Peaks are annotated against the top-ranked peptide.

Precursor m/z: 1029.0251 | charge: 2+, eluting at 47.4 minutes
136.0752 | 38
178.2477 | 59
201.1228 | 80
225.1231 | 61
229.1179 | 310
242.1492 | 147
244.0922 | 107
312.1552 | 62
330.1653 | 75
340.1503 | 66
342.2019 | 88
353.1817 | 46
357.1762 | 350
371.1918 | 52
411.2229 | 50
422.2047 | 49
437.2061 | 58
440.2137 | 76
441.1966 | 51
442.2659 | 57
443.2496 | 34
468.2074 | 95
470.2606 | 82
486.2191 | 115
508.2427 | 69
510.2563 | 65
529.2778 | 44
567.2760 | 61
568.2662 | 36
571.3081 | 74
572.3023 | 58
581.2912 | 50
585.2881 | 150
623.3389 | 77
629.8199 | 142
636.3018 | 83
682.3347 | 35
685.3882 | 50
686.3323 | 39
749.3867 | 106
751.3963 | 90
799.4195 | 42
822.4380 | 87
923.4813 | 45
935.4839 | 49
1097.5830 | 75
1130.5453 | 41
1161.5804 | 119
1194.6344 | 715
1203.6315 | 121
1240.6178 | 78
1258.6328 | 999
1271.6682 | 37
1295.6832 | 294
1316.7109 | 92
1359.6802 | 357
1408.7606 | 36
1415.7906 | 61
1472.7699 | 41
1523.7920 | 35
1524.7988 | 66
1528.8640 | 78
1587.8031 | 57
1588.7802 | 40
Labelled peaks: 437.2061 y_3 | 508.2427 y_4 | 636.3018 y_5 | 749.3867 y_6 | 935.4839 y_8 | 1161.5804 y_10 | 581.2912 y_10^2 | 1258.6328 y_11 | 629.8199 y_11^2 | 1359.6802 y_12 | 1472.7699 y_13 | 1587.8031 y_14 | 229.1179 b_2 | 342.2019 b_3 | 470.2606 b_4 | 585.2881 b_5 | 799.4195 b_7 | 572.3023 y_5-CH4SO | 685.3882 y_6-CH4SO | 1097.5830 y_10-CH4SO | 1194.6344 y_11-CH4SO | 1240.6178 y_11-H2O | 1295.6832 y_12-CH4SO | 1408.7606 y_13-CH4SO | 1523.7920 y_14-CH4SO | 567.2760 b_5-H2O | 568.2662 b_5-NH3 | 201.1228 a_2 | 442.2659 a_4 | 242.1492 int. LQ | 244.0922 int. QD | 312.1552 int. DIT-H2O | 330.1653 int. DIT | 353.1817 int. ELQ-H2O | 357.1762 int. LQD | 371.1918 int. ELQ | 486.2191 int. ELQD | 510.2563 int. PPESV | 623.3389 int. PPESVL
Plausible peptides:
1. VELQDITPPESVLQAM[Oxidation]E[Methyl]K (high, 90%)
Mods: oxidation on M16 and methylation on E17; Molecular formula: C89H149N21O32S; Monoisotopic mass: 2056.0398 Da; Cleavages seen: 12 of 17; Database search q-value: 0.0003; Residues the ladder does not order: V1-E2, P9-E10, S11-V12, M16-K18

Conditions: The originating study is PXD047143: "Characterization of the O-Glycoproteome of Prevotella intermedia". This sample is of Prevotella intermedia ATCC 25611 = DSM 20706 origin. The sample: strain: ATCC 25611. Protease for the digest: trypsin. Spectrometer: Orbitrap Fusion Lumos.